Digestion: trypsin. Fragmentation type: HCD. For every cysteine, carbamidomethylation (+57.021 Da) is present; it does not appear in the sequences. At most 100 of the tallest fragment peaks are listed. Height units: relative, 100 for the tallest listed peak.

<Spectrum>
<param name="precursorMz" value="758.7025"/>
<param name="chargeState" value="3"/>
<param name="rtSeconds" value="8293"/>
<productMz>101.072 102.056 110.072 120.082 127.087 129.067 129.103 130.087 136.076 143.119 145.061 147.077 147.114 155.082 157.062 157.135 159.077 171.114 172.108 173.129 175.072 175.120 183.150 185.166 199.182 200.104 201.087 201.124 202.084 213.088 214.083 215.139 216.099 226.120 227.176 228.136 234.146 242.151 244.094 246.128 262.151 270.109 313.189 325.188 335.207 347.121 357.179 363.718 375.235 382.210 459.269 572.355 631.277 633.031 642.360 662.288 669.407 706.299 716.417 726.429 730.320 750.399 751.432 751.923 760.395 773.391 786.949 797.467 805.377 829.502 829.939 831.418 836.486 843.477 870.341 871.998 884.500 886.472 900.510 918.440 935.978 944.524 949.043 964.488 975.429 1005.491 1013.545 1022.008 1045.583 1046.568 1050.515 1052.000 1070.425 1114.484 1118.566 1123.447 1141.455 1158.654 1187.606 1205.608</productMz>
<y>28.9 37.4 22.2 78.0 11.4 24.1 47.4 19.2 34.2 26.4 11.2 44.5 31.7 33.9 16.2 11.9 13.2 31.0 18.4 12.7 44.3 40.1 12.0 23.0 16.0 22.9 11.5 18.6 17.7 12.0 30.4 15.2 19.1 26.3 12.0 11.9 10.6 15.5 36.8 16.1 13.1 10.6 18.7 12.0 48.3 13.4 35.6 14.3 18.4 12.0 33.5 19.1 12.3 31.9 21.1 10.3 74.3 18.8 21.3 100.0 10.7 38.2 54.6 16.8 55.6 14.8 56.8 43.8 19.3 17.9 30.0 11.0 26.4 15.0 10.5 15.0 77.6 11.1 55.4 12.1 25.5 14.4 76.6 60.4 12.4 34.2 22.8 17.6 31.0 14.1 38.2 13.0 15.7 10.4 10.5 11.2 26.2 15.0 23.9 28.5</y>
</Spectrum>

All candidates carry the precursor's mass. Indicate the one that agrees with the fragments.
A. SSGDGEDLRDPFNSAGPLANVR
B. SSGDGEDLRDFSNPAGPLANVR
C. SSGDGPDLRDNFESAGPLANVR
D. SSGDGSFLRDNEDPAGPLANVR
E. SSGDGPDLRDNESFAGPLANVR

Result: C, SSGDGPDLRDNFESAGPLANVR.

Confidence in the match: 0.99
Annotated peaks: 102.056 = imm(E), 120.082 = imm(F), 147.077 = a2, 157.062 = b2-H2O, 175.072 = b2, 175.120 = y1, 214.083 = b3-H2O, 216.099 = int. SAG, 226.120 = int. AGP, 270.109 = int. DGP, 335.207 = y6++, 347.121 = b4, 363.718 = y7++, 459.269 = y4, 572.355 = y5, 631.277 = b12++, 669.407 = y6, 726.429 = y7, 773.391 = y14++, 797.467 = y8, 829.939 = y15++, 884.500 = y9, 935.978 = y17++, 964.488 = y18++, 1013.545 = y10, 1022.008 = y19++, 1050.515 = y20++, 1114.484 = b11